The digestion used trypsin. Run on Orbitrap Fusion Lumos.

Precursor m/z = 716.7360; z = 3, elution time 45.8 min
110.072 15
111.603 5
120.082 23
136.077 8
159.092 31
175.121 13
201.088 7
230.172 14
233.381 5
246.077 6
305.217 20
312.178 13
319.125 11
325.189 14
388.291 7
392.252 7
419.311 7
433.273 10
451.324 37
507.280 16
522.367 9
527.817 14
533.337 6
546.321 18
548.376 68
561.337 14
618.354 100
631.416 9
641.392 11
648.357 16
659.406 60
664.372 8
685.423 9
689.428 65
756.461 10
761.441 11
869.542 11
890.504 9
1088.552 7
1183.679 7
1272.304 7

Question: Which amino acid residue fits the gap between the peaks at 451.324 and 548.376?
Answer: Taking the difference yields 97.052, in agreement with proline (P), residue mass 97.053.

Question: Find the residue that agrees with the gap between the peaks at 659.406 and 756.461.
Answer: Taking the difference yields 97.055, in agreement with proline (P), residue mass 97.053.

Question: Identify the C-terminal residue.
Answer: Lysine, i.e. K.

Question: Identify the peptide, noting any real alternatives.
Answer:
- (tmtpro)-PGSLPLNAEAC(cam)WPK(tmtpro) | near certain

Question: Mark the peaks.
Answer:
- imm(W), 159.092
- tag ion, 305.217
- internal PLN, 325.189
- y1, 451.324
- b3, 546.321
- y2, 548.376
- a4, 631.416
- b4-18, 641.392
- b4, 659.406
- b5, 756.461
- b6, 869.542
- b9, 1183.679

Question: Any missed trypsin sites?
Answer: None present.

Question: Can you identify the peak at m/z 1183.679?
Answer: What appears at m/z 1183.679 is b9, namely the first 9 residues (PGSLPLNAE), charge 1+.

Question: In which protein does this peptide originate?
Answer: Hydroxymethylglutaryl-CoA synthase, cytoplasmic (Hmgcs1, Q8JZK9), residues 2 to 15.

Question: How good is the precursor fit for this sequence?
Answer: Error in ppm: +7.8 (calculated m/z 716.7304).